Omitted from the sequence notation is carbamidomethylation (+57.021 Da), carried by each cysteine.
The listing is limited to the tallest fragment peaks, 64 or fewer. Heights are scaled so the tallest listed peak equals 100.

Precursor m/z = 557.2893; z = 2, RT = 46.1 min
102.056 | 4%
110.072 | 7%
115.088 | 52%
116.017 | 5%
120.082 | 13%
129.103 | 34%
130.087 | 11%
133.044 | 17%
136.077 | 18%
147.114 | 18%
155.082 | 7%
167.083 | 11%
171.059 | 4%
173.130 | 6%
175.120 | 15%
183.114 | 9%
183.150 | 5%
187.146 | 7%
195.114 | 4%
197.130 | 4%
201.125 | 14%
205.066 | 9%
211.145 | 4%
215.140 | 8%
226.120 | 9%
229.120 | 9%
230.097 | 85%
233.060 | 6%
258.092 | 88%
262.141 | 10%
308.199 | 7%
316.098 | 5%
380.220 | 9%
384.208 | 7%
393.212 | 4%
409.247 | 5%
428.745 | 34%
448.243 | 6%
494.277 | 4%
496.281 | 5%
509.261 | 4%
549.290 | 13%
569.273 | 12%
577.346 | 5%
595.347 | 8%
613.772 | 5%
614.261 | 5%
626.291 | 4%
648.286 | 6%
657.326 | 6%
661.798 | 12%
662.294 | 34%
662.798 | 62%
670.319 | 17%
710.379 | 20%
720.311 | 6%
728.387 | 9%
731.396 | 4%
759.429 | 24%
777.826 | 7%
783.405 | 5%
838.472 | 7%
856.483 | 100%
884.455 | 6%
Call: PCPPITSVDK, probability 0.99
Modifications: only the fixed ones
Elemental formula: C48H80N12O16S
Monoisotopic mass: 1112.5536 Da
Precursor error: +9.4 ppm
Explained intensity: 54%
From protein: Corneodesmosin (CDSN, Q15517)
Neutral mass: 1112.564 Da
Residues the ladder does not order: P1-C2, P4-I5, S7-V8
Assignments:
ion	m/z
y1-H2O+	129.103
y1-NH3+	130.087
imm(C(cam))	133.044
y1+	147.114
internal PI-CO	183.150
internal IT-CO	187.146
internal PP	195.114
internal IT-H2O	197.130
internal PI	211.145
internal IT	215.140
a2+	230.097
b2+	258.092
y2+	262.141
internal PPI	308.199
y7++	380.220
internal PPIT	409.247
y8++	428.745
y4+	448.243
internal PPITS	496.281
y5+	549.290
internal PPITSV	595.347
y7+	759.429
y8-H2O+	838.472
y8+	856.483

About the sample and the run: Taxon: Homo sapiens. The sample: method: Q Exactive, LC-MS/MS. The digest was prepared with trypsin. Fragmentation type: HCD.